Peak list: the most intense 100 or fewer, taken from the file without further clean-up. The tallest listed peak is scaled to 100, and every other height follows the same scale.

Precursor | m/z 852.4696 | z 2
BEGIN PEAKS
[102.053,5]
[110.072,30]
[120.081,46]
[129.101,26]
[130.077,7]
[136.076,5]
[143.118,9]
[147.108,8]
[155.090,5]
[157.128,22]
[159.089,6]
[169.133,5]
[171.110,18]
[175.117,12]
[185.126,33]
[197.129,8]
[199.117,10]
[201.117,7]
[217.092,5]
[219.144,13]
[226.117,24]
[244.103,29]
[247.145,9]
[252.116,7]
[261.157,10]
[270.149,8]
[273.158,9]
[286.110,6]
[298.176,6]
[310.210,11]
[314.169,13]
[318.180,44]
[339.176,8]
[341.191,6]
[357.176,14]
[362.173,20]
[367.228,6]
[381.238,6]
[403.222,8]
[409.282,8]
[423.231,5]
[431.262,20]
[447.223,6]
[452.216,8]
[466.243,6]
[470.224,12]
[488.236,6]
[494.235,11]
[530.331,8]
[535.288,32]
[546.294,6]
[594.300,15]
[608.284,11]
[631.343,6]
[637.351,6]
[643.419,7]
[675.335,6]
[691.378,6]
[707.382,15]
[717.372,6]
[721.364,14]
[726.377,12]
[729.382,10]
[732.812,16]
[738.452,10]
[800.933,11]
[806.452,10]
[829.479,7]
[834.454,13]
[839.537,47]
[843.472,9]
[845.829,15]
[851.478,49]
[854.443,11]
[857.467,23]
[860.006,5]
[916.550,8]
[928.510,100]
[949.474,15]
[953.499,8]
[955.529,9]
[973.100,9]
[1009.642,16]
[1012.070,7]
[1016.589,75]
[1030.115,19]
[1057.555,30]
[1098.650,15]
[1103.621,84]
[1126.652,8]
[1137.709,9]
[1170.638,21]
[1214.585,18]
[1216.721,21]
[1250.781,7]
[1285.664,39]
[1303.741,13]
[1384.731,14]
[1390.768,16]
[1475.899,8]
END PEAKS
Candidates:
1. ALESSISPIVIFASNR	99%
Formula: C76H126N20O24; Monoisotopic mass: 1702.9254 Da; Mass error: -0.4 ppm; Share of listed intensity explained: 26%; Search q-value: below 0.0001; Neutral mass: 1702.925 Da; Stretches of unproven order: A1-L2, P8-I9, F12-N15
Peaks accounted for:
- y10, 1103.621
- y9, 1016.589
- F immonium, 120.081
- b2, 185.126
- int. VIFA, 431.262
- y13, 1390.768
- y5, 594.300
- y6, 707.382
- y12, 1303.741
- b3, 314.169
- y1, 175.117
- b5-18, 470.224
- int. PIV, 310.210
- y7, 806.452
- precursor-18(2+), 843.472
- int. ISP, 298.176
- b5, 488.236
- E immonium, 102.053
Probably mixed in: AVFVDLEPTVIDEVR (2+), giving b3 318.180, y5 631.343, y8 928.510, y9 1057.555, y10 1170.638, y11 1285.664, y12 1384.731

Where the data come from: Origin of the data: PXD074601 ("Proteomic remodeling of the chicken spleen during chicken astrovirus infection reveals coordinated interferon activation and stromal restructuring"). Species of origin: Gallus gallus. Conditions of this sample: strain: specific-pathogen-free White Leghorn; material: spleen; time: 4 days post-infection. Proteins were digested with trypsin. Measurements were performed with Q Exactive as the instrument.